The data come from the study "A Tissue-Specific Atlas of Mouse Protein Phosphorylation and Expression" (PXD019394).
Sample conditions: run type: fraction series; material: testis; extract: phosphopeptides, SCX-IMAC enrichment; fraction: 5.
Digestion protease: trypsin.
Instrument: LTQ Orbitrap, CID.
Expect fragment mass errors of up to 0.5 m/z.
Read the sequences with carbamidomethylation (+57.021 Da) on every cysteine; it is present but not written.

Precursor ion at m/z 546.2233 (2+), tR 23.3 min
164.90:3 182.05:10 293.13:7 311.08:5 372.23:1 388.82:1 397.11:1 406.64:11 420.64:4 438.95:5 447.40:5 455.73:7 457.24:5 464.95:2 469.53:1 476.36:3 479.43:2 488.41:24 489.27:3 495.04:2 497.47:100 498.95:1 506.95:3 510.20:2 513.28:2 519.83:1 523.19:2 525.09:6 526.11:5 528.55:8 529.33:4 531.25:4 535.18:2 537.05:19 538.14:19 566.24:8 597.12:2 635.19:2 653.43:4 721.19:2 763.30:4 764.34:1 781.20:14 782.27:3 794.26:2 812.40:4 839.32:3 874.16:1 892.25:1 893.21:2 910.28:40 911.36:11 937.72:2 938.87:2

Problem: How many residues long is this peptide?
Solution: Its length is 9 residues.

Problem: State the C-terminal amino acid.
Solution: Tyrosine, symbol Y.

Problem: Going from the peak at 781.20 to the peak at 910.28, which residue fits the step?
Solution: A gap of 129.08 fits glutamate (E), residue mass 129.04.

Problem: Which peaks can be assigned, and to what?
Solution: 311.08 y2, 438.95 y3, 566.24 b5, 781.20 b7, 910.28 b8, 293.13 y2-18, 794.26 y7-98, 397.11 b4-98, 763.30 b7-18, 812.40 b8-98, 406.64 b8-98^2+, 182.05 y1 or b2-18, 497.47 precursor-98^2+, 537.05 precursor-18^2+, 782.27 b7 isotope, 911.36 b8 isotope

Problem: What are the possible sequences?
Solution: KAS[Phospho]QASQEY 0.99

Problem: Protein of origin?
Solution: Histone H2AX (H2ax, P27661), residues 135 to 143.

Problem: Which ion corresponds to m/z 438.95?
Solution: The peak at m/z 438.95 belongs to y3, i.e. the last 3 residues (QEY), charge 1+.

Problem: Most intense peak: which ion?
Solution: mz=497.47; ion=precursor-98^2+; description=the whole peptide after loss of phosphoric acid

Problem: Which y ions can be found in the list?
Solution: y2 and y3.